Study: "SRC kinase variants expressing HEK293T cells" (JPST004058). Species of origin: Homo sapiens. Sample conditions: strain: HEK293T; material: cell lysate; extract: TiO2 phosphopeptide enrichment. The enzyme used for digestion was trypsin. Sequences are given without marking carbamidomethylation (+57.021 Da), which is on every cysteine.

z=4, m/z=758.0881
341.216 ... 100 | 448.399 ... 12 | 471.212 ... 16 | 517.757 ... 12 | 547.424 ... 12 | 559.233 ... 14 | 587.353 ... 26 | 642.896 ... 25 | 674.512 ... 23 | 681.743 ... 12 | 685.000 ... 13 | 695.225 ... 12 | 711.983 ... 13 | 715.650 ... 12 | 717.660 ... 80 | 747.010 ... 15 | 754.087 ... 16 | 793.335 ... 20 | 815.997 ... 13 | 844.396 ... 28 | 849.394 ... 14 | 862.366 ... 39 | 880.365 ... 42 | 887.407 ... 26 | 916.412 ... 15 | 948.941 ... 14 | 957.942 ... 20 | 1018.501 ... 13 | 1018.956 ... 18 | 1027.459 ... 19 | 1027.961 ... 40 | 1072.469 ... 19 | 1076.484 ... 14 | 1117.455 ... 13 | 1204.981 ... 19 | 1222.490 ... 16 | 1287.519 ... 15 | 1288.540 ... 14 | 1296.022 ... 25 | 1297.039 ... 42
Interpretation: EKENGFSSPPQIKDEPEDDGY(ph)FVPPK (60%)
Observed mass: 3028.323 Da
Fragment annotation: 341.216 is y3 | 717.660 is y18(3+) | 1027.961 is y17(2+) 13C | 862.366 is b8-NH3 | 887.407 is y7 | 587.353 is y5 | 1027.459 is y17(2+) | 1018.956 is y17-NH3(2+) | 559.233 is y9(2+) | 1117.455 is y9